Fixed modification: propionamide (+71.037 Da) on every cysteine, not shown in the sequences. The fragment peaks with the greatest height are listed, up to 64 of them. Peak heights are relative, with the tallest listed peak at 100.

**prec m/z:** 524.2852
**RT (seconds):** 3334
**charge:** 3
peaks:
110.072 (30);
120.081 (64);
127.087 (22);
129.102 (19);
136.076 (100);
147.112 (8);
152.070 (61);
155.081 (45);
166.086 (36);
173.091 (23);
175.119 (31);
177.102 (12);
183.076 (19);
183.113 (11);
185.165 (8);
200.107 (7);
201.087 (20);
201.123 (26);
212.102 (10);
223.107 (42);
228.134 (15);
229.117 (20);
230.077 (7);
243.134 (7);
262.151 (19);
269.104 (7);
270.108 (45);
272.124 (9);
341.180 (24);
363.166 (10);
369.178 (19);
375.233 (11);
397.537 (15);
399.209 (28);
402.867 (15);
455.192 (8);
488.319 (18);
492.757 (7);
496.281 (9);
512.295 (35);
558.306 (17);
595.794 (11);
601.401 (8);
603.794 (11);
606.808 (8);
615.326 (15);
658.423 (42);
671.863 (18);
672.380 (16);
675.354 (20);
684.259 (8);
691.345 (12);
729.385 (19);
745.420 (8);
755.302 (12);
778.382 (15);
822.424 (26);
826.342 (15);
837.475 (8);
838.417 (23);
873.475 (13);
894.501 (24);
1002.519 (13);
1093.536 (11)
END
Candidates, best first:
- IDLNLEQAEKLER, 99%
PTMs: none
Formula: C67H115N19O24
Monoisotopic mass: 1569.8362 Da
Explained intensity: 15%
Cleavages seen: 8 of 12
From protein: Family with sequence similarity 98 member B (FAM98B, A0AAA9T5P2)
Residues: 197-209
Neutral mass: 1569.834 Da
Order not fixed by the main ion series: A8-E12
Interpreted peaks: 175.12 y1, 201.12 a2, 229.12 b2, 492.76 y8-H2O(2+), 558.31 y9(2+), 606.81 y10-NH3(2+), 615.33 y10(2+), 671.86 y11(2+), 729.39 y12(2+), 745.42 y6, 873.48 y7, 1002.52 y8

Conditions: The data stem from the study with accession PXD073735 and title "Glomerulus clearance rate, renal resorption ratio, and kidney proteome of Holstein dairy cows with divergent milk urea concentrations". Sample from Bos taurus. Sample details: strain: German Holstein; material: kidney cortex and medulla; medium: total mixed ration, 15% crude protein. The proteins underwent trypsin digestion. The mass spectrometer was Q Exactive HF.